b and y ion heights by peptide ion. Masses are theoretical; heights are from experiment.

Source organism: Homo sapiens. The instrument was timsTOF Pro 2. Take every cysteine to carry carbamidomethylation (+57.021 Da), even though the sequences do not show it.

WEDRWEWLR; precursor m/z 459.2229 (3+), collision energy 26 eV
288.20	344	y2
316.13	442	b2
473.26	377	y6 2+
474.28	573	y3
530.77	934	y7 2+
587.26	884	b4
595.29	999	y8 2+
603.32	770	y4
773.34	770	b5
789.40	164	y5
902.38	164	b6

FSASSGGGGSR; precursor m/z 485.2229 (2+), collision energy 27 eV
235.11	185	b2
262.15	16	y2
306.14	88	b3
319.17	38	y3
376.19	100	y4
393.18	61	b4
433.22	241	y5
480.21	17	b5
490.24	492	y6
577.27	999	y7
664.30	869	y8
735.34	344	y9
822.37	338	y10

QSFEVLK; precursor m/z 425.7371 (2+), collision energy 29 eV
260.20	999	y2
359.27	373	y3
363.17	214	b3
488.31	745	y4
492.21	79	b4
635.38	563	y5
722.41	396	y6

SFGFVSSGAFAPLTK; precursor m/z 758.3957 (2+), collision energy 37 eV
292.13	898	b3
439.20	914	b4
458.30	914	y4
529.33	339	y5
538.27	999	b5
676.40	203	y6
804.46	169	y8
840.39	356	b9
891.49	169	y9
978.53	982	y10
1224.66	372	y12

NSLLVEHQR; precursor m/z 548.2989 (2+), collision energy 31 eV
315.17	961	b3
428.25	259	b4
440.24	381	y3
527.32	259	b5
569.28	572	y4
668.35	999	y5
781.43	648	y6
894.52	359	y7
921.48	397	b8
981.55	84	y8

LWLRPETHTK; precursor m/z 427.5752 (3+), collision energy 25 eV
248.16	182	y2
385.22	70	y3
486.27	524	y4
491.28	524	y8 2+
584.32	999	y9 2+
712.36	307	y6
868.46	77	y7

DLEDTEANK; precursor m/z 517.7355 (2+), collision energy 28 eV
229.12	154	b2
261.16	149	y2
332.19	136	y3
358.16	154	b3
461.24	141	y4
473.19	131	b4
562.28	282	y5
574.24	136	b5
677.31	348	y6
806.35	999	y7
919.44	94	y8

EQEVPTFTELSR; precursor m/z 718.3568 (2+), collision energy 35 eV
258.11	364	b2
375.24	351	y3
387.15	635	b3
486.22	607	b4
504.28	297	y4
605.33	635	y5
752.39	338	y6
831.39	878	b7
853.44	135	y7
950.49	999	y8
1049.56	351	y9
1178.61	283	y10

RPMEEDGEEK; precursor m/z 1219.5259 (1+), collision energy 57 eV
254.16	943	b2
577.25	999	y5
643.29	943	b5
758.31	481	b6
835.33	185	y7
944.38	426	b8
966.37	185	y8

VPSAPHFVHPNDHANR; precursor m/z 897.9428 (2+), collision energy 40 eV
360.20	912	y3
452.25	586	b5
497.26	217	y4
612.28	239	y5
736.38	999	b7
835.45	847	b8
960.44	239	y8
972.51	217	b9

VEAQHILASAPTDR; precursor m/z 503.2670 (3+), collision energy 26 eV
229.12	508	b2
283.14	377	b5 2+
339.68	517	b6 2+
391.19	105	y3
396.22	517	b7 2+
428.21	368	b4
488.25	683	y4
540.79	561	y10 2+
559.28	96	y5
565.27	999	b5
640.34	403	y12 2+
646.32	473	y6
678.36	430	b6
704.86	579	y13 2+
717.35	377	y7
791.44	342	b7
830.44	421	y8
862.48	394	b8
943.52	421	y9
949.51	175	b9
1080.58	202	y10